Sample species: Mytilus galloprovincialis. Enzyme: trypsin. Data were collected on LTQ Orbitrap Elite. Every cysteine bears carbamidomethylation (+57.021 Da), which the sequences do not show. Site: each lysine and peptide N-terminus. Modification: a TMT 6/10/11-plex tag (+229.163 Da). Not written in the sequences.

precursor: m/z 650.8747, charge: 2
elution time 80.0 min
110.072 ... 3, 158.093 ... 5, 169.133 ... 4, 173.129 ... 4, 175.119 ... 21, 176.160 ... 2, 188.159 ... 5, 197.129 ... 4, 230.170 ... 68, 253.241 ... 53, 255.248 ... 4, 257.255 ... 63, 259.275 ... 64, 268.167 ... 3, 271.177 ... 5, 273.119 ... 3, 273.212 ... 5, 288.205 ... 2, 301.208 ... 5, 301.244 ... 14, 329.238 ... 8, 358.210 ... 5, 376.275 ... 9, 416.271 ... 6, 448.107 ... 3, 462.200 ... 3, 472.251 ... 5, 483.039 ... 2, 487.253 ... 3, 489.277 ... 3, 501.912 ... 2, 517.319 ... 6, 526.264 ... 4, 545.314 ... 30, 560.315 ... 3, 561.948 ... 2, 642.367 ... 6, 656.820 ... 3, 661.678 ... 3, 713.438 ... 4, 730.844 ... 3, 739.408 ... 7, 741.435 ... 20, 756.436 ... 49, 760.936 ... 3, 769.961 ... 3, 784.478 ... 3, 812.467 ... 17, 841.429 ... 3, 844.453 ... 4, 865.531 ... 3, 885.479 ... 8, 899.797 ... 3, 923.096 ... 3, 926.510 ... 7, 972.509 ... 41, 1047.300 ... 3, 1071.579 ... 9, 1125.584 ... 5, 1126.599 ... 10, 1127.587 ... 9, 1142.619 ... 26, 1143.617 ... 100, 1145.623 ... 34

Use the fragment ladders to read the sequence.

The 2+ precursor ion, m/z 650.8747, has neutral mass 1299.735 Da.

Start at 19.018 (water plus a proton) and follow the y series from the C-terminus:
y1 175.119: +156.101 = R
y2 288.205: +113.086 = L/I
y4 489.277: +201.072 = a gap that may be N + S (this step gives no order)
y5 560.315: +71.038 = A
y7 756.436: +196.121 = a gap that may be P + V (this step gives no order)
y8 885.479: +129.043 = E
y9 972.509: +87.030 = S
The whole peptide (MH+) lies 328.23 above the last y ion, matching V with the terminal +229.16

In the b series, reading runs from the N-terminus and begins at a proton (1.007):
b1 329.238: +328.231 = V with the terminal +229.16
b2 416.271: +87.033 = S
b3 545.314: +129.043 = E
b4 642.367: +97.053 = P
b5 741.435: +99.068 = V
b6 812.467: +71.032 = A
b7 926.510: +114.043 = N
The last b ion falls 356.22 short of MH+ minus water, which corresponds to a gap, not read here

Given the precursor mass, the b ion at 926.510 and the y ion at 288.205 break bonds that are 87.03 apart: S

VSEPVANSLR, calculated mass 1299.735 Da, is the peptide that was matched. The masses do not tell L from I, so that choice is not read from the ladders.

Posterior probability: 99%
Identified fragments:
cleaved tag: 230.170
y7+: 756.436
y9+: 972.509
b3+: 545.314
y1+: 175.119
b5+: 741.435
b6+: 812.467
a1+: 301.244
y8+: 885.479
b1+: 329.238
y7-NH3+: 739.408
b7+: 926.510
b2+: 416.271
b4+: 642.367
a3+: 517.319
y3-NH3+: 358.210
y1-NH3+: 158.093
y4-NH3+: 472.251
y2-NH3+: 271.177
a5+: 713.438
internal-ANS: 273.119
y4+: 489.277
internal-PVA: 268.167
a6+: 784.478
y5+: 560.315
y2+: 288.205